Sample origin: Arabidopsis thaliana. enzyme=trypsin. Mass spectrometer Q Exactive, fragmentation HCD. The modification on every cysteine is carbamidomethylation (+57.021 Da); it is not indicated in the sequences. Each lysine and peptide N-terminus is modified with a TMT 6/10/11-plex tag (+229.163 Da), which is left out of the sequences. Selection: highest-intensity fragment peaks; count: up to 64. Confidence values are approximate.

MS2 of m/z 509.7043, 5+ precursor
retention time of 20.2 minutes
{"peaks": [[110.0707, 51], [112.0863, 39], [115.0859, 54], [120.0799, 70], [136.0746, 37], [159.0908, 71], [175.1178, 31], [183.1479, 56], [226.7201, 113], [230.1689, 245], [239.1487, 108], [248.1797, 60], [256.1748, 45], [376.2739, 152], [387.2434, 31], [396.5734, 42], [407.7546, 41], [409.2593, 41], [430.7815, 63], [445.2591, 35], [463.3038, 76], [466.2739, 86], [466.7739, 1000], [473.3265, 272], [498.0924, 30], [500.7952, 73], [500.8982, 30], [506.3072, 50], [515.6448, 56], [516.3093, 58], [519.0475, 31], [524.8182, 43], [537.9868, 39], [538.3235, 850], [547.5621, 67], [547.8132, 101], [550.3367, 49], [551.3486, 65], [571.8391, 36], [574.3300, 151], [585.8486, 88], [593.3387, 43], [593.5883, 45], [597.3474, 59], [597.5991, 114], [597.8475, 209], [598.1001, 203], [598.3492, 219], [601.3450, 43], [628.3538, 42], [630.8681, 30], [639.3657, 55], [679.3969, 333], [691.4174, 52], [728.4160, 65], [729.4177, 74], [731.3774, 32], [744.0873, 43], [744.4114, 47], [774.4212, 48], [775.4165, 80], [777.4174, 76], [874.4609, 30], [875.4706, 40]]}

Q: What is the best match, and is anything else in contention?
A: TKEDVRPIFWANRPK
Assignment confidence: 99%

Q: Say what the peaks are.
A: Imm-R-NH3 at 112.0863, Imm-F at 120.0799, Imm-W at 159.0908, cleaved tag at 230.1689, int VR at 256.1748, y1 at 376.2739, b6+++ at 396.5734, y5++ at 407.7546, b3++ at 409.2593, b4++ at 466.7739, y2 at 473.3265, y6++ at 500.7952, precursor-NH3^5 at 506.3072, b9+++ at 515.6448, b5++ at 516.3093, y11+++ at 538.3235, y7++ at 574.3300, b6-NH3++ at 585.8486, b11+++ at 601.3450, y8++ at 630.8681, b12+++ at 639.3657, y9++ at 679.3969

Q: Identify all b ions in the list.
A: b3, b4, b5, b6, b9, b11 and b12.

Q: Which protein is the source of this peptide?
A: Methylenetetrahydrofolate reductase (NADH) 1 (MTHFR1, Q9SE60), residues 323 to 337; it is shared, with other genes numbering 5.